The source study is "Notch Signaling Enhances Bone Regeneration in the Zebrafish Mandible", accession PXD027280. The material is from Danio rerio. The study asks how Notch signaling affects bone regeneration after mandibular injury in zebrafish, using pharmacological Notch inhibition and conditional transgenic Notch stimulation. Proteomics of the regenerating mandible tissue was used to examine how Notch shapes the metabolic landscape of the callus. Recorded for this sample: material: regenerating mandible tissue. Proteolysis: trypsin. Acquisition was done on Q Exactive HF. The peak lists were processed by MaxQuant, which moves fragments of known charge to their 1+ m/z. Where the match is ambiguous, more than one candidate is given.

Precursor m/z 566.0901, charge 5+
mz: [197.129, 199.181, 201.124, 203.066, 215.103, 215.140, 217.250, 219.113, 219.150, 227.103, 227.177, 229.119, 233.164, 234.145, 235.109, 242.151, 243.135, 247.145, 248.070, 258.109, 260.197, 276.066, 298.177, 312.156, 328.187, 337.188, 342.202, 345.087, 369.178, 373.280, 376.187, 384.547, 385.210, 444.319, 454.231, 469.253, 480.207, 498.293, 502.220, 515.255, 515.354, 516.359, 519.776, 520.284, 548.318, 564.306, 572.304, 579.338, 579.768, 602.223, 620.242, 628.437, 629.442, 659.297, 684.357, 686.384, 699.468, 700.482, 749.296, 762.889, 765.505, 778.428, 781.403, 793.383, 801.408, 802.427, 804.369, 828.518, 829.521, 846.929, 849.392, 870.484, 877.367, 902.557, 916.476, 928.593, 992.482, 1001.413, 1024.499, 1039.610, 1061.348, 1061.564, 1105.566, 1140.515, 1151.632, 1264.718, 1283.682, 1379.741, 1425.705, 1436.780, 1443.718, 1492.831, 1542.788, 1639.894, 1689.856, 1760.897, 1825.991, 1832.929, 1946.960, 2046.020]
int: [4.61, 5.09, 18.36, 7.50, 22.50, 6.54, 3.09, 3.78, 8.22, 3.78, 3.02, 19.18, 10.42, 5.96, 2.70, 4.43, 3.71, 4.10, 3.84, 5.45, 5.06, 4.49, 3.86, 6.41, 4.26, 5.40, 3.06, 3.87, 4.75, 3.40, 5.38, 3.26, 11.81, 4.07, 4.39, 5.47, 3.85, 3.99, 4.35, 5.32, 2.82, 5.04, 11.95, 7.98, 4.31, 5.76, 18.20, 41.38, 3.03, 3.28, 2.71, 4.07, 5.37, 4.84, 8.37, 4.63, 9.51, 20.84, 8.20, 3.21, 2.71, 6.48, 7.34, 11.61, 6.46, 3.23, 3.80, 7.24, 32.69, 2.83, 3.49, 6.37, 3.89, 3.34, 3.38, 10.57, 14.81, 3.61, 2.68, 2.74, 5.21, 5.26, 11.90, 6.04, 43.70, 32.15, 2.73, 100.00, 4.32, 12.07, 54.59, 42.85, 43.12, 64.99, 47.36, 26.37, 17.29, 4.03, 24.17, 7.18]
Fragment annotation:
y2 +IK	260.197
y3 +I	373.280
y6 +VVH(cam)	765.505
y7 +H	902.557
y8 +H	1039.610
y10 +ED	1283.682
y11 +C(cam)	1443.718
y12 +V	1542.788
y13 +F	1689.856
y14 +A	1760.897
y15²⁺ +A	916.476
y16 +D	1946.960
y17 +V	2046.020
b2 +DV	215.103
b3 +L	328.187
b4 +G	385.210
b5 +I	498.293
b7 +EG	684.357
b8 +P	781.403
y11-H2O	1425.705
y12-H2O²⁺	762.889
DAA internal	258.109
PVD internal	312.156
GPVD internal	369.178
PVDAA internal	454.231
Ranked matches:
- DVLGIEGPVDAAFVC(cam)EDHHVVH(cam)IIK, tentative
- DVLGIEGPVDAAFVC(cam)EDHH(cam)VVHIIK, doubtful
The site of the modification is ambiguous.
Neutral mass: 2825.414 Da